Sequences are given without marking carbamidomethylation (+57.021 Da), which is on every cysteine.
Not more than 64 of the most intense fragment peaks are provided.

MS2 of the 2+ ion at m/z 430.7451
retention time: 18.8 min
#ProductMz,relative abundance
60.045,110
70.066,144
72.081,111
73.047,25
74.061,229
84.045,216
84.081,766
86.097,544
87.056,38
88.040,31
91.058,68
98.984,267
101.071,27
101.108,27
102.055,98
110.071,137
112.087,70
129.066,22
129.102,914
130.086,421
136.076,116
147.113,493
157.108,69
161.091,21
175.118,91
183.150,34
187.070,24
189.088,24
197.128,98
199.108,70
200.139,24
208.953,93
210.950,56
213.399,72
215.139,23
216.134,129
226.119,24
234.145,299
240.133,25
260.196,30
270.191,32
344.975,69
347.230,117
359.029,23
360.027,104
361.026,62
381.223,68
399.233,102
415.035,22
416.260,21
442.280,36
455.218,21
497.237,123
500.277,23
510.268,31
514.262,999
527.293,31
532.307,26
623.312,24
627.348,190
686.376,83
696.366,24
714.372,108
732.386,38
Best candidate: RLEDLSK
Assignment confidence: 0.95
Could also be: n/a
Modified residues: none
Share of listed intensity explained: 71%
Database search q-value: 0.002
Order not fixed by the main ion series: R1-L2
Interpreted peaks:
S immonium 60.045
E-H2O immonium 84.045
K-NH3 immonium 84.081
L/I immonium 86.097
D immonium 88.040
K immonium 101.108
E immonium 102.055
R-NH3 immonium 112.087
y1-H2O 129.102
y1-NH3 130.086
y1 147.113
y2-H2O 216.134
y2 234.145
b2 270.191
y3 347.230
b3-H2O 381.223
b3 399.233
b4-NH3 497.237
b4 514.262
b5 627.348
y6-H2O 686.376
b6-H2O 696.366
b6 714.372

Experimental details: organism=Dreissena polymorpha. Proteolytic enzyme: trypsin. Data acquired on Q Exactive.